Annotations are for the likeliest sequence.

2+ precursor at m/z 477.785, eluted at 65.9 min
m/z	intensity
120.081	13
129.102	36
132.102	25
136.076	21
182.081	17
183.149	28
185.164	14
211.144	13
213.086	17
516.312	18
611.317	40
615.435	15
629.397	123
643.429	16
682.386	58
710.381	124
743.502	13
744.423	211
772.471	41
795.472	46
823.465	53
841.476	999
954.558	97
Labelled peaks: {"y1": 132.102, "y4": 516.312, "y5": 629.397, "y6": 744.423, "y7": 841.476, "b2": 211.144, "b7": 823.465, "a2": 183.149, "a7": 795.472, "precursor": 954.558, "internal PD": 213.086, "internal PDIRE": 611.317, "internal PDIREV": 710.381}
Match: LPDIREVL
Estimated probability: 90%
Also possible: LPDIEVRL, 5%
PTMs: none
Formula: C43H75N11O13
Backbone bonds with an ion: 5 of 7
Order taken from the database: R5-V7

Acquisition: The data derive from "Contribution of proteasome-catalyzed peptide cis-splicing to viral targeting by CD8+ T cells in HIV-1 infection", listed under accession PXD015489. The material is from Homo sapiens. The sample: strain: C8166; material: T cell line cells; treatment: uninfected; extract: HLA class I-bound peptides (W6/32 immunoprecipitation). No enzymatic digestion preceded the measurement of these peptides. Instrument of acquisition: Orbitrap Fusion Lumos.